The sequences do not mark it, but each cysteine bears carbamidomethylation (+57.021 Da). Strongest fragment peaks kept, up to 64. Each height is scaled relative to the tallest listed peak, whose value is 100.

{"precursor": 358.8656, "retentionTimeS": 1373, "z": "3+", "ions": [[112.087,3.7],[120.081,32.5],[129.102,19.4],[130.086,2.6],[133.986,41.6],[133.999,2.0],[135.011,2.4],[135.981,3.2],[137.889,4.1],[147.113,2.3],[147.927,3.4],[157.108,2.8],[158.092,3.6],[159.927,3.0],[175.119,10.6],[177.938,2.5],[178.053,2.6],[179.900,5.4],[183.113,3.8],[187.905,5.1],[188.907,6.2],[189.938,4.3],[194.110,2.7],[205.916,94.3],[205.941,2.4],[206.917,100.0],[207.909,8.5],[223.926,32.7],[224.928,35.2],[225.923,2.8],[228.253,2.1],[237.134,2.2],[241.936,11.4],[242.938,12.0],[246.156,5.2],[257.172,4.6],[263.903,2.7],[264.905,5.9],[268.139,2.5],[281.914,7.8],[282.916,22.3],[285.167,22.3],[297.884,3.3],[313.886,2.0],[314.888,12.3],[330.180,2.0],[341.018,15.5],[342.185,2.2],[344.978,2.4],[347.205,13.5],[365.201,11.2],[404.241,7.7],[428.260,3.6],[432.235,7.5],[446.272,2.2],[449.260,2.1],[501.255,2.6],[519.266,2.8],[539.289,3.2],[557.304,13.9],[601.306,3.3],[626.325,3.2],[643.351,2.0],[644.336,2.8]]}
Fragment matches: R-NH3 immonium = 112.087, F immonium = 120.081, y1-H2O = 157.108, y1-NH3 = 158.092, y1 = 175.119, y2 = 246.156, a2 = 257.172, b2-NH3 = 268.139, b2 = 285.167, y3-NH3 = 330.180, y3 = 347.205, a3 = 404.241, y4-H2O = 428.260, b3 = 432.235, y4 = 446.272, b4 = 501.255, y5-NH3 = 557.304, y6-NH3 = 626.325, y6 = 643.351
Sequence: RQFS[Dehydrated]QVTAR (0.85)
Calculated monoisotopic mass: 1073.5730 Da; Precursor error: +1.8 ppm; Bonds covered: 7 of 8; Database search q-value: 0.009; Residues the ladder does not order: R1-Q2

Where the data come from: The sample derives from Temnothorax nylanderi. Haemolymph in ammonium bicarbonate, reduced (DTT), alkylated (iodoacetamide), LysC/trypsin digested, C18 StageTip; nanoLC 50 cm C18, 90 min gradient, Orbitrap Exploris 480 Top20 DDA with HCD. The peptides result from digestion with trypsin. Fragment ions were generated by HCD.